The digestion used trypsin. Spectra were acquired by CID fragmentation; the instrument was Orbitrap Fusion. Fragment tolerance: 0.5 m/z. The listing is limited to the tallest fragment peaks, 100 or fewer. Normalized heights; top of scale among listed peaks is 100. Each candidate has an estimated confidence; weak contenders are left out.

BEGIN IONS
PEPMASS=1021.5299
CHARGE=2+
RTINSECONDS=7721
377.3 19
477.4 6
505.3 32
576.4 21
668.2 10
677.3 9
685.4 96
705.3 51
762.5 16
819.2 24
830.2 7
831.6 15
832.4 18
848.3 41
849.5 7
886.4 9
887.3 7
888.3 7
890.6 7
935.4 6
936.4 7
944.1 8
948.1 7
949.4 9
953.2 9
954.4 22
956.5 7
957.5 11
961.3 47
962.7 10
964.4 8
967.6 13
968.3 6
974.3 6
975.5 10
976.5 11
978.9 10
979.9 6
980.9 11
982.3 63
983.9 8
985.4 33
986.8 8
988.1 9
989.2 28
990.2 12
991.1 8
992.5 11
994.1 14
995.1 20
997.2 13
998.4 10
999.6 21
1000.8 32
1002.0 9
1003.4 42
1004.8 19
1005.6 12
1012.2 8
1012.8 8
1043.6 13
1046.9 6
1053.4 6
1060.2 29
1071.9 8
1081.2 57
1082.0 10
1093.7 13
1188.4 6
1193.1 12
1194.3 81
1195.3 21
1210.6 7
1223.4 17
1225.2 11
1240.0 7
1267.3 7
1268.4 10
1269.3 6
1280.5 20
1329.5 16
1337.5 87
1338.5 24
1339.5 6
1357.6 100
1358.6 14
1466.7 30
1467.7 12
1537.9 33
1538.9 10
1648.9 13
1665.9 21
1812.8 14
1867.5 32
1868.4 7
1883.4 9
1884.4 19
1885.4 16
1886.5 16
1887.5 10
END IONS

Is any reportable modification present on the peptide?
Yes: a TMT 6/10/11-plex tag on the N-terminus.

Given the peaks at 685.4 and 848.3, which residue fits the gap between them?
A gap of 162.9 fits tyrosine (Y), residue mass 163.1.

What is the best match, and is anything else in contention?
(+229.16)-FQAEGGYVLYPQIGDR (99%)

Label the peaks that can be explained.
| m/z | ion |
|---|---|
| 377.3 | b1 |
| 477.4 | a2 |
| 505.3 | b2 |
| 576.4 | b3 |
| 668.2 | y6-NH3 |
| 677.3 | a4 |
| 685.4 | y6 |
| 705.3 | b4 |
| 762.5 | b5 |
| 819.2 | b6 |
| 830.2 | y7-H2O |
| 848.3 | y7 |
| 954.4 | a7 |
| 961.3 | y8 |
| 964.4 | b7-H2O |
| 982.3 | b7 |
| 1012.2 | prec-H2O++ |
| 1053.4 | a8 |
| 1060.2 | y9 |
| 1081.2 | b8 |
| 1082.0 | b8 iso1 |
| 1194.3 | b9 |
| 1195.3 | b9 iso1 |
| 1223.4 | y10 |
| 1280.5 | y11 |
| 1337.5 | y12 |
| 1338.5 | y12 iso1 |
| 1357.6 | b10 |
| 1358.6 | b10 iso1 |
| 1466.7 | y13 |
| 1467.7 | y13 iso1 |
| 1537.9 | y14 |
| 1538.9 | y14 iso1 |
| 1665.9 | y15 |

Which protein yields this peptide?
Ephrin-B3 (EFNB3, Q15768), residues 42 to 57.

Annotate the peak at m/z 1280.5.
The peak at m/z 1280.5 is assigned to y11, which represents the last 11 residues (GYVLYPQIGDR), charge 1+.